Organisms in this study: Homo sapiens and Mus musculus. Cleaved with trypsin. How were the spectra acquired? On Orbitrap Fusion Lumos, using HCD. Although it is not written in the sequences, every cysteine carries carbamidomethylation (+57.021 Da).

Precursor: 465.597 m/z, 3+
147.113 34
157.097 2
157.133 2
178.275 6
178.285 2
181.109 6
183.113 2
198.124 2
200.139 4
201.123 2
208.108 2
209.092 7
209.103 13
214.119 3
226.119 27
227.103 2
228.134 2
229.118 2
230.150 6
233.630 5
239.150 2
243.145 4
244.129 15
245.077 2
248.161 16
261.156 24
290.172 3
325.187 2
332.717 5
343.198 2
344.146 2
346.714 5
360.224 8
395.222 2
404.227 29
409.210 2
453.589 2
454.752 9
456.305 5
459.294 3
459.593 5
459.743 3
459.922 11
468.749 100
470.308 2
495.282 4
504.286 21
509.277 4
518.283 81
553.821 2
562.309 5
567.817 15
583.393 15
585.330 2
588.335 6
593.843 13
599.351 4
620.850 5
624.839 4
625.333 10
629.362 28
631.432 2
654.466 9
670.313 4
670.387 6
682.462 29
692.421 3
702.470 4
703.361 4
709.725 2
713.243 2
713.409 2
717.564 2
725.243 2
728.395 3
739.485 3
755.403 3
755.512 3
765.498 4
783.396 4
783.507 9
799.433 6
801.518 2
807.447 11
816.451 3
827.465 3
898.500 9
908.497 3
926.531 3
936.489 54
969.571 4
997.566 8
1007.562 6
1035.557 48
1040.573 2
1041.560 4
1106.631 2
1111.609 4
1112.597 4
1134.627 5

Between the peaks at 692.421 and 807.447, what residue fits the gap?
The peaks are 115.026 apart, matching aspartate (D) with residue mass 115.027.

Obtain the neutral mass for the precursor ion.
1393.769 Da; that is (m/z − 1.00728) times 3.

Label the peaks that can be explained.
y1+: 147.113
y2+: 261.156
y3+: 360.224
y4+: 459.294
y4++: 230.150
y5+: 588.335
y6+: 703.361
y7+: 816.451
y10++: 593.843
y11++: 629.362
b2+: 209.103
b4++: 233.630
b5++: 290.172
b6+: 692.421
b6++: 346.714
b7+: 807.447
b7++: 404.227
b8+: 936.489
b8++: 468.749
b9+: 1035.557
b9++: 518.283
b10+: 1134.627
b10++: 567.817
b11++: 624.839
y2-H2O+: 243.145
y2-NH3+: 244.129
y3-NH3+: 343.198
y10-NH3++: 585.330
y11-NH3++: 620.850
b5-NH3+: 562.309
b7-H2O++: 395.222
b8-H2O++: 459.743
b9-H2O++: 509.277
a2+: 181.109
a8+: 908.497
a9+: 1007.562
a10+: 1106.631
p-H2O+++: 459.593
p-NH3+++: 459.922
internal ID-CO: 201.123
internal VN: 214.119
internal ID: 229.118
internal DE: 245.077
internal DEV: 344.146

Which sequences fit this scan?
HATRIIDEVVNK
Certainty: confident, 99%

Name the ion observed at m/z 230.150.
Peak at m/z 230.150, assigned y4++: the last 4 residues (VVNK), charge 2+.

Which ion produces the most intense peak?
Peak m/z 468.749 -> b8++: the first 8 residues (HATRIIDE), charge 2+.

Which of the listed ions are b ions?
b2, b4, b5, b6, b7, b8, b9, b10 and b11.

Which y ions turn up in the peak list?
y1, y2, y3, y4, y5, y6, y7, y10 and y11.